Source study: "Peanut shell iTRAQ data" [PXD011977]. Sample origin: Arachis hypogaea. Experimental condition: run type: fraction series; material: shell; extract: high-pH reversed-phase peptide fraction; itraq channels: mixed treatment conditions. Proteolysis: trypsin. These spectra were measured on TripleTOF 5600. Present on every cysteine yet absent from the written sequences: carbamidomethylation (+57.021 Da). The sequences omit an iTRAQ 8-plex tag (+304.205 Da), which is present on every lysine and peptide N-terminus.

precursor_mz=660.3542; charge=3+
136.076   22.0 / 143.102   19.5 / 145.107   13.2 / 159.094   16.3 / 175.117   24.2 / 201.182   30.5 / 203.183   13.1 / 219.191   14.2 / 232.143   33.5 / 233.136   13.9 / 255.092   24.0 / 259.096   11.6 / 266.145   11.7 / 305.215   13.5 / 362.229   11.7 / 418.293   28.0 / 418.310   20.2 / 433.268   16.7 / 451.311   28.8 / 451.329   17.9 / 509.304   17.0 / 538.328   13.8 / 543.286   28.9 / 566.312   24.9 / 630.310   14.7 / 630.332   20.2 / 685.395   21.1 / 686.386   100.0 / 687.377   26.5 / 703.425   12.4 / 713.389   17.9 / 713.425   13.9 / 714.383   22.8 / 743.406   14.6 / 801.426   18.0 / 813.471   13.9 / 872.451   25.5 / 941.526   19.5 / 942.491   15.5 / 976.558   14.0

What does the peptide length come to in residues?
Residues: 16.

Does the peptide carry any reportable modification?
None.

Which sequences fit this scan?
LVADFGSLELSPVDGR (0.99)

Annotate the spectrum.
- 175.117: y1
- 232.143: y2
- 418.293: b1
- 543.286: y5
- 630.310: y6
- 703.425: b4
- 743.406: y7
- 872.451: y8
- 976.558: b7-H2O

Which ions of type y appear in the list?
y1, y2, y5, y6, y7 and y8.

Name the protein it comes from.
Clu domain-containing protein (Ahy_A03g013134, A0A445DUR7), residues 717 to 732 (not unique: other genes encoding it, 2).